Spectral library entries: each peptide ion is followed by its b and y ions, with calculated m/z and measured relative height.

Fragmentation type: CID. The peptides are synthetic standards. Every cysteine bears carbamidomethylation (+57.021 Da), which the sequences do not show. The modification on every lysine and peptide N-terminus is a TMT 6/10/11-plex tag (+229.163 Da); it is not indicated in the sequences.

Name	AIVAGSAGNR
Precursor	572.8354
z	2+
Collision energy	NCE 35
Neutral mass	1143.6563
m/z|height|annotation
175.119|21|y1+
281.141|2|y6++
289.162|3|y2+
301.207|74|b1+
346.183|11|y3+
366.193|2|y8++
414.291|91|b2+
417.220|11|y4+
422.735|3|y9++
504.252|18|y5+
513.360|86|b3+
561.274|53|y6+
584.397|44|b4+
632.311|70|y7+
641.418|24|b5+
728.450|32|b6+
731.379|100|y8+
799.488|30|b7+
844.464|76|y9+
856.509|23|b8+
970.552|31|b9+
$$$$

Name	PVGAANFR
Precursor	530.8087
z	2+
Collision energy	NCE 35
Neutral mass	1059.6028
m/z|height|annotation
175.119|22|y1+
322.187|10|y2+
327.223|2|b1+
426.291|48|b2+
436.230|6|y3+
483.313|32|b3+
507.267|13|y4+
554.350|58|b4+
578.305|11|y5+
625.387|54|b5+
635.326|68|y6+
734.394|29|y7+
739.430|100|b6+
886.498|50|b7+
$$$$

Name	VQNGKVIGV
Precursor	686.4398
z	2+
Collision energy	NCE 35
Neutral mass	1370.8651
m/z|height|annotation
329.239|10|b1+
457.297|7|b2+
458.295|2|y7++
493.313|30|b5++
542.848|79|b6++
571.340|5|b3+
599.390|100|b7++
627.900|23|b8++
628.362|19|b4+
744.518|2|y5+
801.540|7|y6+
915.582|8|y7+
985.620|1|b5+
1043.641|18|y8+
1084.688|1|b6+
1197.772|3|b7+
$$$$

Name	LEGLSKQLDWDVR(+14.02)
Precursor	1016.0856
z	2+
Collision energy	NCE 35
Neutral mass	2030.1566
m/z|height|annotation
288.203|18|y2+
343.254|3|b1+
403.230|2|y3+
472.297|8|b2+
473.243|6|y7++
529.318|4|b3+
543.850|10|b6++
589.309|37|y4+
607.879|2|b7++
642.402|8|b4+
651.872|1|y8++
664.421|3|b8++
704.336|3|y5+
721.935|15|b9++
729.434|5|b5+
751.930|2|y10++
780.441|16|y11++
814.974|4|b10++
817.420|4|y6+
844.962|11|y12++
872.488|37|b11++
922.022|17|b12++
945.479|6|y7+
1086.692|9|b6+
1214.751|8|b7+
1302.737|3|y8+
1327.835|11|b8+
1389.769|6|y9+
1442.862|96|b9+
1502.853|2|y10+
1559.874|9|y11+
1628.941|2|b10+
1688.917|3|y12+
1743.968|100|b11+
1843.037|6|b12+
$$$$

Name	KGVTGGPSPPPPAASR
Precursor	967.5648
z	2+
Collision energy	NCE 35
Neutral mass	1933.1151
m/z|height|annotation
333.188|1|y3+
404.225|1|y4+
501.278|8|y5+
545.786|1|y12++
571.850|7|b8++
587.428|36|b1+
598.331|22|y6+
620.377|4|b9++
644.450|14|b2+
645.844|4|y14++
668.903|4|b10++
695.383|25|y7+
717.429|9|b11++
743.518|30|b3+
765.956|2|b12++
792.436|100|y8+
801.474|12|b13++
836.993|10|b14++
844.566|26|b4+
879.468|10|y9+
880.509|19|b15++
901.587|22|b5+
976.521|17|y10+
1033.542|21|y11+
1055.661|4|b7+
1090.564|31|y12+
1142.693|99|b8+
1191.612|40|y13+
1239.746|8|b9+
1290.680|9|y14+
1336.799|4|b10+
1347.702|64|y15+
1433.852|2|b11+
1530.904|1|b12+
1601.942|4|b13+
1672.979|4|b14+
1760.011|15|b15+
$$$$

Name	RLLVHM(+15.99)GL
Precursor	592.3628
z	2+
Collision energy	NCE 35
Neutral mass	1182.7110
m/z|height|annotation
237.112|2|y4++
336.159|15|y3+
343.189|3|y6++
356.258|3|b4++
386.271|10|b1+
424.787|100|b5++
473.218|32|y4+
498.305|41|b6++
499.355|28|b2+
526.815|37|b7++
572.286|12|y5+
612.439|22|b3+
685.370|5|y6+
711.508|58|b4+
798.454|7|y7+
848.567|37|b5+
$$$$

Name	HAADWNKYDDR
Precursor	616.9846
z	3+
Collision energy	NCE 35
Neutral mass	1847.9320
m/z|height|annotation
175.119|3|y1+
290.146|27|y2+
367.229|4|b1+
438.266|3|b2+
509.303|3|b3+
520.272|1|y6++
568.236|1|y4+
624.330|22|b4+
641.359|4|b7++
670.825|1|y8++
706.344|2|y9++
722.891|3|b8++
741.862|7|y10++
780.404|100|b9++
810.410|6|b5+
837.917|31|b10++
$$$$

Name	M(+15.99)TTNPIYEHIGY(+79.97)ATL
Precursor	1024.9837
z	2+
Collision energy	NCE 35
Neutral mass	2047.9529
m/z|height|annotation
377.206|4|b1+
478.253|2|b2+
579.301|5|b3+
604.238|7|y5+
630.289|5|y10++
666.826|50|b9++
678.815|1|y11++
693.344|31|b4+
717.322|17|y6+
723.368|52|b10++
735.837|2|y12++
751.879|25|b11++
786.361|2|y13++
790.397|3|b5+
836.885|5|y14++
854.381|46|y7+
873.394|100|b12++
903.481|38|b6+
908.913|99|b13++
959.436|40|b14++
983.423|56|y8+
1066.544|23|b7+
1146.487|36|y9+
1195.587|43|b8+
1259.571|3|y10+
1332.646|22|b9+
1356.624|31|y11+
1445.730|21|b10+
1470.667|4|y12+
1502.751|1|b11+
1571.714|2|y13+
1672.762|4|y14+
$$$$

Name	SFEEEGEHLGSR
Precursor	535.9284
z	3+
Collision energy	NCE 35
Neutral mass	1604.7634
m/z|height|annotation
175.119|8|y1+
262.151|1|y2+
285.161|54|y5++
317.202|3|b1+
319.172|54|y3+
378.193|74|y7++
432.257|71|y4+
442.715|37|y8++
464.271|16|b2+
507.236|17|y9++
569.315|39|y5+
571.757|2|y10++
587.764|100|b8++
593.313|40|b3+
644.306|69|b9++
645.291|6|y11++
672.817|11|b10++
698.358|7|y6+
716.333|8|b11++
722.356|54|b4+
755.379|23|y7+
851.398|28|b5+
884.422|6|y8+
908.420|14|b6+
1013.465|2|y9+
1037.463|27|b7+
$$$$

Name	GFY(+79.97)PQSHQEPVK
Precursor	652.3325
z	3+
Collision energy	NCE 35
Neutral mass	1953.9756
m/z|height|annotation
287.192|4|b1+
376.276|15|y1+
415.253|1|y5++
434.260|2|b2+
475.344|5|y2+
483.782|7|y6++
527.298|6|y7++
563.750|13|b7++
572.397|100|y3+
627.779|27|b8++
639.854|1|y9++
677.290|9|b3+
692.300|50|b9++
701.440|28|y4+
740.827|3|b10++
790.361|5|b11++
829.498|17|y5+
834.903|2|y11++
902.401|20|b5+
966.557|1|y6+
989.433|3|b6+
1126.492|3|b7+
$$$$